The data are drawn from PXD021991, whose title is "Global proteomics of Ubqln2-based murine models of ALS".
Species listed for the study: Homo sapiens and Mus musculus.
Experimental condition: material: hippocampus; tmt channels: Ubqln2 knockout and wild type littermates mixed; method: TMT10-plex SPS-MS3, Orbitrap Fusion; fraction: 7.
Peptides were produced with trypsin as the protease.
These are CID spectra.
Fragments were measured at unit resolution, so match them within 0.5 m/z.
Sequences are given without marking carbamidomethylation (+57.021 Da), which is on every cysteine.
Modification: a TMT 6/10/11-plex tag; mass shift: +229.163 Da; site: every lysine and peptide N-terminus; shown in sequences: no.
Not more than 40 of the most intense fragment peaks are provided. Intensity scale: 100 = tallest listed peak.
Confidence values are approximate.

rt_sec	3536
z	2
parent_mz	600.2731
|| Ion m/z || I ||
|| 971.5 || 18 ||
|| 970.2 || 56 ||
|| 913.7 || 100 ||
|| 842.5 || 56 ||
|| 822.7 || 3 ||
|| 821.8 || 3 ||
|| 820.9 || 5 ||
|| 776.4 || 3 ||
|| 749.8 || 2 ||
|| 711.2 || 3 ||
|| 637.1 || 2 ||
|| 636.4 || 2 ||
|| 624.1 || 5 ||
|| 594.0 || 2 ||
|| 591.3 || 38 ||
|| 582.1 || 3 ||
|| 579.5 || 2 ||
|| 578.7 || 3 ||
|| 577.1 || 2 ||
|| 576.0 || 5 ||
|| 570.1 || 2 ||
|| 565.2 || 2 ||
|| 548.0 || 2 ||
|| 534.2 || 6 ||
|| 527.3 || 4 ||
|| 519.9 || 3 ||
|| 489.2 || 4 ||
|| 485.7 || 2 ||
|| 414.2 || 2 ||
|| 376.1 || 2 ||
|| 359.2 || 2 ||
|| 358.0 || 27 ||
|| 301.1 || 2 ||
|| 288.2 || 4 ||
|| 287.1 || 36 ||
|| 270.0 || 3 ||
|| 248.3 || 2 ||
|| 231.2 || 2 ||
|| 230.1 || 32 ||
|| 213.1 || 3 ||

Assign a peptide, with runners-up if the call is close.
{"SFCSMAGPN": 0.99}

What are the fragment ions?
213.1: y2-NH3+, 230.1: y2+, 270.0: y3-NH3+, 287.1: y3+, 358.0: y4+, 359.2: y4+ 13C, 489.2: y5+, 591.3: parent-H2O++, 624.1: b3+, 711.2: b4+, 842.5: b5+, 970.2: b7+

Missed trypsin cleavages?
No missed sites.

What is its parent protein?
N(G),N(G)-dimethylarginine dimethylaminohydrolase 1 (DDAH1, O94760, Homo sapiens), residues 176 to 184 (other genes whose proteins hold it: 1).